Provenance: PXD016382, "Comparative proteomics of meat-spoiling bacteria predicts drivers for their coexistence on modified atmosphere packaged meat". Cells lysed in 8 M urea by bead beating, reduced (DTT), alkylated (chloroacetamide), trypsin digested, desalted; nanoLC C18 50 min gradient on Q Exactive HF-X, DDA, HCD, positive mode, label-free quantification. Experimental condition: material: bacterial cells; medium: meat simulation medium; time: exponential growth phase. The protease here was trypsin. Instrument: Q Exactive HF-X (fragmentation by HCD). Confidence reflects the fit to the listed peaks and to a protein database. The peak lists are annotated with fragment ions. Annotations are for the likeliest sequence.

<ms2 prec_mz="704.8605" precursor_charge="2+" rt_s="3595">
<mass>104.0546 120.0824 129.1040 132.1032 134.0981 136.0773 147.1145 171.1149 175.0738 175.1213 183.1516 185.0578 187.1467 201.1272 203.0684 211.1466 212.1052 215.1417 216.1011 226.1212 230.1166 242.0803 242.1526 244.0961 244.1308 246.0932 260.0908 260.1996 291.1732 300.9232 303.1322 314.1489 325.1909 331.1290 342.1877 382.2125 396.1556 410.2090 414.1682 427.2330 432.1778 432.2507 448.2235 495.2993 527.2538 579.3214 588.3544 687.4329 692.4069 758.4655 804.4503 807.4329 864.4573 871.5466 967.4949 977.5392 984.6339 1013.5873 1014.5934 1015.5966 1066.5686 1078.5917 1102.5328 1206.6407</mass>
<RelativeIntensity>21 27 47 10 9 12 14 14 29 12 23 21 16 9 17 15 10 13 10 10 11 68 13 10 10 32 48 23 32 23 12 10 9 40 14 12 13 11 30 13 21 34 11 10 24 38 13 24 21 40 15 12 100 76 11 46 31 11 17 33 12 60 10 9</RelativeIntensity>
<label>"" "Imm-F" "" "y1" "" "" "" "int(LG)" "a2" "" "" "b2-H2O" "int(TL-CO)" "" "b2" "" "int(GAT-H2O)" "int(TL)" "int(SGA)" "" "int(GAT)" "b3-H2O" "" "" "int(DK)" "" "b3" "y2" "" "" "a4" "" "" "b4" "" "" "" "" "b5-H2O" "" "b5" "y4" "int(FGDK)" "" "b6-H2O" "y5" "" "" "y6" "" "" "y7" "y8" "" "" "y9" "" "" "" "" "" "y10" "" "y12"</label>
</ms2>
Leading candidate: DSGATLGDIFGDKL
Estimated confidence: 0.99
Other possibilities: nothing close
Calculated mass: 1407.6882 Da
Precursor error: +13.0 ppm
Bond coverage: 11 of 13
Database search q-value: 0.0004
Species: Leuconostoc gelidum
Termini: one end was not made by the enzyme
Stretches of unproven order: D1-S2, G11-D12